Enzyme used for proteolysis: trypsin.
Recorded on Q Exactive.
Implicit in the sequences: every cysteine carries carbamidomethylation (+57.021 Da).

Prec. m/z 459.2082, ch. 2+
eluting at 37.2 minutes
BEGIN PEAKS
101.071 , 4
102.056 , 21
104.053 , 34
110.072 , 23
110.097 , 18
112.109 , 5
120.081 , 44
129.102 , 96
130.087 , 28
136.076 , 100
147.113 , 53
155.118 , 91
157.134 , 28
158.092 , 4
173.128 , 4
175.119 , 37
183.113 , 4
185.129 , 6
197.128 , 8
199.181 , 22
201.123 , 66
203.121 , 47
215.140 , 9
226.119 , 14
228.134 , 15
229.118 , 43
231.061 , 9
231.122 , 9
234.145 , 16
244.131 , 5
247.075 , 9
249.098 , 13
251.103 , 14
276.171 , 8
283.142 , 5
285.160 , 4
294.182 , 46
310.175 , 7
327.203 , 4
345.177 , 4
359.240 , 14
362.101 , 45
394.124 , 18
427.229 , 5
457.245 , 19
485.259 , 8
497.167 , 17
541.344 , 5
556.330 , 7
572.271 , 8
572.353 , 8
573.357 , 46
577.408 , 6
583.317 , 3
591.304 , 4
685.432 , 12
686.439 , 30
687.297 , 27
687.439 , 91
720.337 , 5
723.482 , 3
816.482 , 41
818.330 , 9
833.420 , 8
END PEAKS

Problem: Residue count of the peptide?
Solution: The peptide is 7 residues long.

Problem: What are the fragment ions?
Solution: {"147.113": "y1", "294.182": "y2", "457.245": "y3", "572.271": "y4", "687.297": "y5", "129.102": "y1-H2O", "130.087": "y1-NH3", "276.171": "y2-H2O", "203.121": "a2", "362.101": "internal MDD", "394.124": "internal DDY", "104.053": "immonium M", "120.081": "immonium F", "136.076": "immonium Y"}

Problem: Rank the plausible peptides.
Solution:
#1 VMDDYFK - almost certain, 99%

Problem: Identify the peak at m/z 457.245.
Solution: m/z 457.245 corresponds to y3, i.e. the last 3 residues (YFK), charge 1+.

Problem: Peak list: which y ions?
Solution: y1, y2, y3, y4 and y5.

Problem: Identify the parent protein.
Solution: Elongation factor Tu (tuf, S5ZR24, Treponema pedis), residues 196 to 202.